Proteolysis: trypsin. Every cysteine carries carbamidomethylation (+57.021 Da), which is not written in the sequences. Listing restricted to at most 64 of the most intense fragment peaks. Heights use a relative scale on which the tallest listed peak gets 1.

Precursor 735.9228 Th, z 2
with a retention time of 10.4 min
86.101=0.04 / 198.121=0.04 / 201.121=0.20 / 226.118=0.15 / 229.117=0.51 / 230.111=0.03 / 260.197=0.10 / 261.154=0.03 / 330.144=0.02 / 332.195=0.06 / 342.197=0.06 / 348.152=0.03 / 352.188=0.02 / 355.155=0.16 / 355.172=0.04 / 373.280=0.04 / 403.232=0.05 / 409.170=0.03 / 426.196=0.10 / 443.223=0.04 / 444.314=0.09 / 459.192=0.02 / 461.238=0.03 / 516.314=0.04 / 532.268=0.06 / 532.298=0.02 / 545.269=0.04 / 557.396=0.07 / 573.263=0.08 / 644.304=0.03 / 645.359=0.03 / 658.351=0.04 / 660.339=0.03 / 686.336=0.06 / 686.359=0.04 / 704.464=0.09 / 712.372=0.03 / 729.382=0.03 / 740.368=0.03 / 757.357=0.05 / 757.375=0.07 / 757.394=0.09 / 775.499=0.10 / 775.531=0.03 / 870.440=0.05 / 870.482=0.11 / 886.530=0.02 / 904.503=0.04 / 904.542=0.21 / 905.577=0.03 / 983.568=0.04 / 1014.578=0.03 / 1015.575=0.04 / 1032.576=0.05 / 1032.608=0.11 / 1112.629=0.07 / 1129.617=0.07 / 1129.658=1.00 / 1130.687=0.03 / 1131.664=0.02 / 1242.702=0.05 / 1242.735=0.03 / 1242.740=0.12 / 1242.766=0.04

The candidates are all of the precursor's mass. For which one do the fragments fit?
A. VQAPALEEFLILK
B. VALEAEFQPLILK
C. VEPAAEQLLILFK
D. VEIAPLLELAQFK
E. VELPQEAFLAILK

The peptide is VELPQEAFLAILK (E).

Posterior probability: 0.99
Fragment matches: 260.20: y_2; 373.28: y_3; 444.31: y_4; 557.40: y_5; 704.46: y_6; 775.50: y_7; 904.54: y_8; 1032.61: y_9; 1129.66: y_10; 1242.74: y_11; 229.12: b_2; 342.20: b_3; 886.53: y_8-H2O; 1014.58: y_9-H2O; 1015.58: y_9-NH3; 1112.63: y_10-NH3; 201.12: a_2; 198.12: internal PQ-CO; 226.12: internal PQ; 330.14: internal EAF-H2O; 332.20: internal AFL; 348.15: internal EAF; 403.23: internal AFLA; 426.20: internal PQEA; 461.24: internal EAFL; 573.26: internal PQEAF